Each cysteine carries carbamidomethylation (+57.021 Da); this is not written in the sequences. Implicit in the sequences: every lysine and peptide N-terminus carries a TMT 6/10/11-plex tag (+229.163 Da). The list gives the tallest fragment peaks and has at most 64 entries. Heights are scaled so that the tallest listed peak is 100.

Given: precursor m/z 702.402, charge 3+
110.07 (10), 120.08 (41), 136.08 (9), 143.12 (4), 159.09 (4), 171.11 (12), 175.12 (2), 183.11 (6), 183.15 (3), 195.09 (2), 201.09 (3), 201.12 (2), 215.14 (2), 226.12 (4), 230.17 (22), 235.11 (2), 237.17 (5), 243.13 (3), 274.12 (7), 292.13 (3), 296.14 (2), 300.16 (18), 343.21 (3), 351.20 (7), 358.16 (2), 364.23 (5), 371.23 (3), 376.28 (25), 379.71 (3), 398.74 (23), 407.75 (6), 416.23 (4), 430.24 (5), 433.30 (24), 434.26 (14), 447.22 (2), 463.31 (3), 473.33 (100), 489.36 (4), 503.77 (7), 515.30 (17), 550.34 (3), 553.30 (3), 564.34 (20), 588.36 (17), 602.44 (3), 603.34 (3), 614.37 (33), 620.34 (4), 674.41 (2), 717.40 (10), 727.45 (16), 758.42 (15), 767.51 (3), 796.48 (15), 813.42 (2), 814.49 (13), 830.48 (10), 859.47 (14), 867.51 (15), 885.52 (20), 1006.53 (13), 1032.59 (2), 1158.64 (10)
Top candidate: ADVVISAFGSVLEDPK
Confidence: 99%
Formula: C90[13C]8H159N19[15N]2O29; Calculated monoisotopic mass: 2104.1822 Da; Share of listed intensity explained: 60%; Cleavages seen: 12 of 15; Protein: Dihydropyrimidine dehydrogenase [NADP(+)] (Dpyd, Q8CHR6); Residues: 431-446; Precursor neutral mass: 2104.184 Da
Peak labels: {"473.33": "y2", "120.08": "imm F", "614.37": "b4", "376.28": "y1", "230.17": "whole tag", "885.52": "b7", "588.36": "y3", "515.30": "b3", "727.45": "b5", "796.48": "b6-H2O", "867.51": "b7-H2O", "814.49": "b6", "1158.64": "b10-H2O", "830.48": "y5", "717.40": "y4", "274.12": "FGS-H2O internal", "183.11": "IS-H2O internal", "237.17": "y2²⁺", "416.23": "b2", "292.13": "FGS internal", "371.23": "VISA internal", "243.13": "LE internal", "358.16": "LED internal", "1032.59": "b8", "201.12": "IS internal", "215.14": "LE-CO internal"}

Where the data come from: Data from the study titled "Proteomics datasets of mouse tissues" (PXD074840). The sample was obtained from Mus musculus. Conditions of this sample: strain: C57BL/6N; sex: male and female mixed in TMT set. The proteins were cleaved with trypsin. Acquisition: HCD on Orbitrap Exploris 240.